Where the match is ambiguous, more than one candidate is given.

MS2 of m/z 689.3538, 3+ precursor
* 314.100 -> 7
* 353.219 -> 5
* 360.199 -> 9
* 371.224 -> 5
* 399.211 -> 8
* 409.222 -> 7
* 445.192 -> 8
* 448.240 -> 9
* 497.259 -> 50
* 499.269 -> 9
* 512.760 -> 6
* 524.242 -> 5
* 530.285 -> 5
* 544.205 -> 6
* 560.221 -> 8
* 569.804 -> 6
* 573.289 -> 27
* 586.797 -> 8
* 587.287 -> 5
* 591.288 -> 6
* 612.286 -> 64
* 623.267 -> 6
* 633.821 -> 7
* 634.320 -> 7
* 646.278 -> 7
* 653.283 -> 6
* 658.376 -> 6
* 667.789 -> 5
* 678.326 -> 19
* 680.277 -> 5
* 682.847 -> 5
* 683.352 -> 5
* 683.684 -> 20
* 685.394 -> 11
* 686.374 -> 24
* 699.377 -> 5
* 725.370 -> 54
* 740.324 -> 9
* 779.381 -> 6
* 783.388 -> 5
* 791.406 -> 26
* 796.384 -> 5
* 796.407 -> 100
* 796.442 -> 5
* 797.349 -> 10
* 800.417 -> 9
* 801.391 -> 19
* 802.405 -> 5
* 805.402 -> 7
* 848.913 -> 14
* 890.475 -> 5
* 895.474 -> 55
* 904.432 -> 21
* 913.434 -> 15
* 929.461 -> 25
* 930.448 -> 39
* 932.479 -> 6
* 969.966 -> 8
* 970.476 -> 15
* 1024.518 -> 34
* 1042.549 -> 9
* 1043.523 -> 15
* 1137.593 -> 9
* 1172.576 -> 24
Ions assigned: 353.219 (b3-H2O), 360.199 (y3), 445.192 (internal-LESD), 448.240 (y8²⁺), 497.259 (y4), 512.760 (y9²⁺), 573.289 (b5), 612.286 (y5), 633.821 (y11²⁺), 634.320 (y11²⁺ iso1), 658.376 (a6), 683.352 (parent-H2O³⁺), 683.684 (parent-NH3³⁺), 686.374 (b6), 725.370 (y6), 779.381 (y7-NH3), 783.388 (b7-NH3), 796.384 (y14-NH3²⁺), 796.407 (y7), 800.417 (b7), 895.474 (y8), 904.432 (y16-NH3²⁺), 929.461 (b8), 1024.518 (y9), 1042.549 (b9), 1137.593 (y10)
Rank 1: KLESDINELEVALDHANR
P(correct): 99%
Monoisotopic mass: 2065.0440 Da | Error: -2.1 ppm | Intensity explained: 61% | Backbone bonds with an ion: 11 of 17 | Precursor neutral mass: 2065.040 Da | Order not shown by the fragments: K1-D5, A16-R18

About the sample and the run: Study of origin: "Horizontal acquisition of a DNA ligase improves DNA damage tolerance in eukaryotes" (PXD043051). The material is from Adineta vaga. Sample details: material: whole animal soluble protein extract. Enzyme: trypsin. The instrument used was timsTOF Pro.